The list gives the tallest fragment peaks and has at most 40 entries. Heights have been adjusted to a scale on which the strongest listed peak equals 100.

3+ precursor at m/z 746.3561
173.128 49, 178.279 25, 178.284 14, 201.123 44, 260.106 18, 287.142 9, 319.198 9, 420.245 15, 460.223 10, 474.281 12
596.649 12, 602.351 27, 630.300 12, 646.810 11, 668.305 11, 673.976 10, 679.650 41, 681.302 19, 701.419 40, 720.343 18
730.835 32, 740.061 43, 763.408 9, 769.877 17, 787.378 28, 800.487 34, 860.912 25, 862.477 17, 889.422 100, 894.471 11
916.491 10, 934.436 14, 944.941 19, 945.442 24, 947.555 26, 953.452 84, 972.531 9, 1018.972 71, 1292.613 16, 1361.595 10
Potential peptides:
* SLMQGFIVSDYSDRFSEGAK (strong)
PTMs: none; Calculated mass: 2236.0470 Da; Precursor mass error: -0.3 ppm; Bonds covered: 7 of 19; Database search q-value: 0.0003; Protein match: Putative NADP-dependent oxidoreductase YfmJ (yfmJ, O34812); Protein positions: 272-291; Residues whose order the peaks leave open: S1-L2, S9-K20
Labelled peaks:
173.128 49 "a2", 178.279 25 "n/a", 178.284 14 "n/a", 201.123 44 "b2", 260.106 18 "internal-MQ", 287.142 9 "n/a", 319.198 9 "n/a", 420.245 15 "n/a", 460.223 10 "b4", 474.281 12 "n/a"
596.649 12 "n/a", 602.351 27 "n/a", 630.300 12 "n/a", 646.810 11 "n/a", 668.305 11 "n/a", 673.976 10 "n/a", 679.650 41 "y18^3", 681.302 19 "y12^2", 701.419 40 "n/a", 720.343 18 "n/a"
730.835 32 "y13^2", 740.061 43 "n/a", 763.408 9 "n/a", 769.877 17 "n/a", 787.378 28 "y14^2", 800.487 34 "n/a", 860.912 25 "y15^2", 862.477 17 "n/a", 889.422 100 "y16^2", 894.471 11 "n/a"
916.491 10 "n/a", 934.436 14 "n/a", 944.941 19 "y17-17^2", 945.442 24 "y17-17^2 13C", 947.555 26 "n/a", 953.452 84 "y17^2", 972.531 9 "n/a", 1018.972 71 "y18^2", 1292.613 16 "n/a", 1361.595 10 "y12"

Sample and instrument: The biological material was derived from Bacillus subtilis subsp. subtilis str. 168. Sample conditions: strain: 168; material: cells, soluble proteome; treatment: in-cell crosslinking with DSSO; extract: crosslinked peptides enriched by cation exchange and size exclusion chromatography. The protease here was trypsin. Run on Orbitrap Fusion Lumos.